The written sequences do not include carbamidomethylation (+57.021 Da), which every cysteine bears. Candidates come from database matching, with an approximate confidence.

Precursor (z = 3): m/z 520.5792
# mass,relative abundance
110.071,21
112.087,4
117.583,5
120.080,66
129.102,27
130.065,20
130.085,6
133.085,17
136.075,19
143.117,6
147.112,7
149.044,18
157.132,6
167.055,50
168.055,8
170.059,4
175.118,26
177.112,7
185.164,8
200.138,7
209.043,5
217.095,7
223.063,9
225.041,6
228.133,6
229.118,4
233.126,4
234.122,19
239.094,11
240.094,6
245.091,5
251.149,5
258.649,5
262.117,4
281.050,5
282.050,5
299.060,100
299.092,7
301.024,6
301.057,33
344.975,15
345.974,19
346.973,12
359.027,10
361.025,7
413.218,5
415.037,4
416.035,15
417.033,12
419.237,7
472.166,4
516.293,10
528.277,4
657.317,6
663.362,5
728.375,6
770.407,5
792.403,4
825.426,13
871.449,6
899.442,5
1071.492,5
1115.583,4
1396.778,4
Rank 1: NFNLDMPYFKDR - 90%
Molecular formula: C71H102N18O20S
From protein: 6-carboxy-5,6,7,8-tetrahydropterin synthase (NITMOv2_4338, A0A0K2GIL9)
Residues: 83-94
Protein's organism: Nitrospira moscoviensis
Precursor neutral mass: 1558.716 Da
Labelled peaks:
immonium F 120.080
y1 175.118
immonium Y 136.075
a2 234.122
y6 825.426
y5 728.375
b2-NH3 245.091
y8 1071.492
y6++ 413.218
immonium R-NH3 112.087
b2 262.117

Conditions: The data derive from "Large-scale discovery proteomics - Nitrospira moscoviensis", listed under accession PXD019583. The material is from Nitrospira moscoviensis. Recorded for this sample: run type: fraction series; strain: M-1; genome: NZ_CP011801.1; material: cells; medium: NOB mineral salts medium with nitrite; setting: membrane bioreactor, steady state; extract: soluble protein fraction, high pH reversed-phase fractionated; fraction: high pH fraction 6. For digestion, trypsin was used. Instrument = Q Exactive.